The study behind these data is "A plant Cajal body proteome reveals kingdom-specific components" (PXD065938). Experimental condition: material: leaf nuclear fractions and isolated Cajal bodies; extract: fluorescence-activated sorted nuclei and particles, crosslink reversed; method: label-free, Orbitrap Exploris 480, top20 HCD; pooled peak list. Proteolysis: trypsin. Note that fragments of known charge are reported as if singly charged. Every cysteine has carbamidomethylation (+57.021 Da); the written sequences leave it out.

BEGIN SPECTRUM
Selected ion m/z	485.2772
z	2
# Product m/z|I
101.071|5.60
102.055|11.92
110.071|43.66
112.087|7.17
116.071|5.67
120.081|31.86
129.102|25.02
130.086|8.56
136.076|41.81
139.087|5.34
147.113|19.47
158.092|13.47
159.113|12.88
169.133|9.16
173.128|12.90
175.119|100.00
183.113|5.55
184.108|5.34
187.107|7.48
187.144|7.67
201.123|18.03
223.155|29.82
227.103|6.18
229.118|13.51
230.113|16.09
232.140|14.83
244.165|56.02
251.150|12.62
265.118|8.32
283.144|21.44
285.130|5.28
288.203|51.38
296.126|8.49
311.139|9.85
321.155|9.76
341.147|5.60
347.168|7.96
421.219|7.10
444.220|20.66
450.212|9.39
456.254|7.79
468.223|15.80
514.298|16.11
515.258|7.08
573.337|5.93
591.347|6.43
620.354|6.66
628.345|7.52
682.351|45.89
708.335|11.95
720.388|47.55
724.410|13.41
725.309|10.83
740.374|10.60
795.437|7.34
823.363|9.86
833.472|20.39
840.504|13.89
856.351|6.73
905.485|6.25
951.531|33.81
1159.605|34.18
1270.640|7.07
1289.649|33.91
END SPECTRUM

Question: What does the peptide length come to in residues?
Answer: The peptide has 8 residues.

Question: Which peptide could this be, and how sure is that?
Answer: EVARPEIR
Assignment confidence: 98%

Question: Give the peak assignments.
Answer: y1 at 175.119 | y2 at 288.203 | b6 at 682.351 | a2 at 201.123 | y4 at 514.298 | y7 at 840.504 | b2 at 229.118 | y1-NH3 at 158.092 | y6-NH3 at 724.410 | a1 at 102.055 | b4 at 456.254 | b7 at 795.437 | imm R-NH3 at 112.087

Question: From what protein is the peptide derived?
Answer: Nuclear pore complex protein NUP35 (LOC104246996, A0A1U7YDM3, Nicotiana sylvestris), residues 170 to 177 (other genes whose proteins hold it: 3).